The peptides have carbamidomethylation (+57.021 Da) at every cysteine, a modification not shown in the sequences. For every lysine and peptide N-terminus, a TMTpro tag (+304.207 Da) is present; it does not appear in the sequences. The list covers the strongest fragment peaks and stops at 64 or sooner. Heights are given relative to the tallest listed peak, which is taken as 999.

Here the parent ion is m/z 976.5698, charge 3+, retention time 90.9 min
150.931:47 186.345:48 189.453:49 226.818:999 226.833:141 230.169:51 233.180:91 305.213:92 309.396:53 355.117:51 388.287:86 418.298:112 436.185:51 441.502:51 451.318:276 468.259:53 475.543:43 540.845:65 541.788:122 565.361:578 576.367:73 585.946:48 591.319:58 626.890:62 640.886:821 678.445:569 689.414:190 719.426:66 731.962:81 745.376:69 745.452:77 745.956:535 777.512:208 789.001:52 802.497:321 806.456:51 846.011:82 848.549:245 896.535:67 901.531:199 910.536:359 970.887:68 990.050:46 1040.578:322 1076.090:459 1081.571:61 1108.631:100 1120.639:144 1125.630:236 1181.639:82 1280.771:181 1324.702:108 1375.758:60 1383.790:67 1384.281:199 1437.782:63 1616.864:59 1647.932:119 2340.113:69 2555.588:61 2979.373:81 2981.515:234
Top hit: LTEKAEPLISEMEAVINK
P(correct): 99%
Molecular formula: C112[13C]21H226N24[15N]6O39S | Precursor error: +0.2 ppm | Matched intensity: 63% | Bond coverage: 14 of 17 | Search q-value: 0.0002 | Measured neutral mass: 2926.688 Da | Order not fixed by the main ion series: T2-K4, M12-E13
Annotation: b6++ = 640.886, y2 = 565.361, y3 = 678.445, b8++ = 745.956, b14++ = 1076.090, b11++ = 910.536, b13++ = 1040.578, b9++ = 802.497, y1 = 451.318, y5 = 848.549, b15++ = 1125.630, y4 = 777.512, b11-H2O++ = 901.531, b7++ = 689.414, b6 = 1280.771, y12 = 1647.932, b1 = 418.298, y9 = 1324.702, y7 = 1108.631, tag ion = 305.213, b10++ = 846.011, b5++ = 576.367, precursor-NH3+++ = 970.887, b4++ = 540.845, y10 = 1437.782

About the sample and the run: Proteins were cut into peptides with trypsin. Recorded on Orbitrap Fusion Lumos.